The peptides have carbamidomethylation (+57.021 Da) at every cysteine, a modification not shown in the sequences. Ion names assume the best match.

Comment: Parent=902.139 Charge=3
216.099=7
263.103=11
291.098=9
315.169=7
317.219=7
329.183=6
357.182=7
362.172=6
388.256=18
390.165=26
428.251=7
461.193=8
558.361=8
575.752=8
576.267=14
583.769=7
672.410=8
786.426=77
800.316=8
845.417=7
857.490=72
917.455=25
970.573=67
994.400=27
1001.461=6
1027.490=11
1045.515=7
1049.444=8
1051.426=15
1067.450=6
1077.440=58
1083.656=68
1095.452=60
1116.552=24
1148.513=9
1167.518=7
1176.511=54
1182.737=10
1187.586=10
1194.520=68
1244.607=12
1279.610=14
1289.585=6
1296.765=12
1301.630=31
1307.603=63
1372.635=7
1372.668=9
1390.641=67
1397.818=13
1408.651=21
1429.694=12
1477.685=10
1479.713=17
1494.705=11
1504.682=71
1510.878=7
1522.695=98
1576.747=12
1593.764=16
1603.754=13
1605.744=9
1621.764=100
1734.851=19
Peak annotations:
1621.764: b15
1522.695: b14
857.490: y9
1504.682: b14-H2O
1194.520: b11
1083.656: y11
970.573: y10
1390.641: b13-H2O
1307.603: b12
1095.452: b10
1077.440: b10-H2O
1176.511: b11-H2O
994.400: b9
390.165: b3
1408.651: b13
1734.851: b16
388.256: y4
1593.764: a15
1279.610: a12
1603.754: b15-H2O
1397.818: y14
1296.765: y13
263.103: a2
1494.705: a14
291.098: b2
672.410: y7
558.361: y6
800.316: b7
216.099: int TN
317.219: y3
315.169: int TNV
428.251: int VITN
1067.450: a10
1289.585: b12-H2O
329.183: int ITN
362.172: a3
Potential peptides:
1. [Formyl]-DFVASHDGHTVITNVLIANNGIAAVK	75%
2. DFVAS[Formyl]HDGHTVITNVLIANNGIAAVK	5%
Protein match: Biotin carboxylase (SMACR_09567, A0A8S8ZG96)
Position in protein: 41-66

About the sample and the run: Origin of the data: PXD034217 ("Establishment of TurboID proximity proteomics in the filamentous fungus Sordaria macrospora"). Species of origin: Sordaria macrospora. Sample details: material: mycelium; medium: Sordaria Westergaard's medium with 50 nM biotin and 40 mg/L arginine; time: 4 days growth; treatment: biotin boost 10 µM, 30 min; extract: biotin affinity purification (Strep-Tactin). The enzyme used for digestion was trypsin. Instrument = Q Exactive HF. These are deconvoluted peaks, so an ion of higher charge, the precursor included, can appear at its 1+ m/z.